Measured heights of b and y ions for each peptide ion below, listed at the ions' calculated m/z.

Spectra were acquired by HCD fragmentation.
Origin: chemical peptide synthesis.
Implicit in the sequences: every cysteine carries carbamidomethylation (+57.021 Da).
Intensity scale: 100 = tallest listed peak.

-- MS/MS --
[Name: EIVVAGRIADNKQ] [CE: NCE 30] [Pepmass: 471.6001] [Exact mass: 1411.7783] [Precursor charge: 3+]
#ProductMz, I, ion
147.076, 38.0, y1
195.111, 1.0, y3^2
243.134, 21.0, b2
275.171, 9.0, y2
342.202, 4.0, b3
389.214, 19.0, y3
422.735, 3.0, y7^2
451.246, 27.0, y8^2
486.765, 100.0, y9^2
504.241, 2.0, y4
512.793, 2.0, b10^2
536.299, 74.0, y10^2
575.278, 2.0, y5
585.833, 45.0, y11^2
642.375, 1.0, y12^2
688.362, 1.0, y6
901.485, 2.0, y8
972.522, 5.0, y9
1024.579, 5.0, b10

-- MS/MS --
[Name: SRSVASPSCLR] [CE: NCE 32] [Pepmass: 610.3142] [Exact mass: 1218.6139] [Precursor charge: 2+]
#ProductMz, I, ion
175.119, 52.0, y1
244.140, 31.0, b2
288.203, 9.0, y2
331.172, 15.0, b3
430.241, 9.0, b4
501.278, 13.0, b5
535.266, 3.0, y4
566.798, 10.0, y10^2
588.310, 43.0, b6
632.318, 52.0, y5
719.350, 54.0, y6
772.395, 22.0, b8
790.388, 75.0, y7
889.456, 26.0, y8
932.425, 26.0, b9
976.488, 100.0, y9
1045.510, 18.0, b10

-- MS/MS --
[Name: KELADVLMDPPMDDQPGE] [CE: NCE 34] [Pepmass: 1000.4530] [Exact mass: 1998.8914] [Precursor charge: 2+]
#ProductMz, I, ion
148.060, 5.0, y1
205.082, 12.0, y2
258.145, 5.0, b2
302.135, 100.0, y3
371.229, 8.0, b3
430.193, 3.0, y4
442.266, 5.0, b4
557.293, 11.0, b5
656.361, 15.0, b6
769.445, 14.0, b7
888.340, 4.0, y8
900.486, 11.0, b8
985.393, 34.0, y9
1015.513, 34.0, b9
1340.659, 1.0, b12